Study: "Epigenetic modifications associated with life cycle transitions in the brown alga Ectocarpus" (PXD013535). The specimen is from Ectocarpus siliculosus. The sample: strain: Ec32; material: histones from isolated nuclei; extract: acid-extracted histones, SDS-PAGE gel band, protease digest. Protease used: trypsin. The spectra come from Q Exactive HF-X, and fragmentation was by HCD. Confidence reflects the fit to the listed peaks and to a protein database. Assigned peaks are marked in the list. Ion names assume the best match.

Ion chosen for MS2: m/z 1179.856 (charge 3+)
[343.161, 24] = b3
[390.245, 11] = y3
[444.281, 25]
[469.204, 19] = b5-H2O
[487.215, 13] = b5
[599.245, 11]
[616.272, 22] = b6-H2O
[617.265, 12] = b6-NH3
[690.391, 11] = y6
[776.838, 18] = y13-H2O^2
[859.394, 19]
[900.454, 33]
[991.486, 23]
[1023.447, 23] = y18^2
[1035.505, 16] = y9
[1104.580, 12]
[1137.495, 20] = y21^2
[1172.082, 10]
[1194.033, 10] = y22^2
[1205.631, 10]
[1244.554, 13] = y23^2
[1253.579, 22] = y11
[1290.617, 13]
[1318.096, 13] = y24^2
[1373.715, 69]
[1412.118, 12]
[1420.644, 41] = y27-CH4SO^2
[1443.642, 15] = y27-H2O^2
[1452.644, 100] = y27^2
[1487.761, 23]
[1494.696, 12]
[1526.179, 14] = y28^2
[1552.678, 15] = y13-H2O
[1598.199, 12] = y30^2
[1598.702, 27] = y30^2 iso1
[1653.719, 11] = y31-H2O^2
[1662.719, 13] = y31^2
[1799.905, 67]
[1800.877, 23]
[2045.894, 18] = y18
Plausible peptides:
1. NVEGSFPGDFTLGGNPFGSSW[Oxidation]DAM[Oxidation]SEETQASKR: 0.30
2. NVEGSFPGDFTLGGNP[Oxidation]FGSSWDAM[Oxidation]SEETQASKR: 0.05
These differ only in where the modification sits.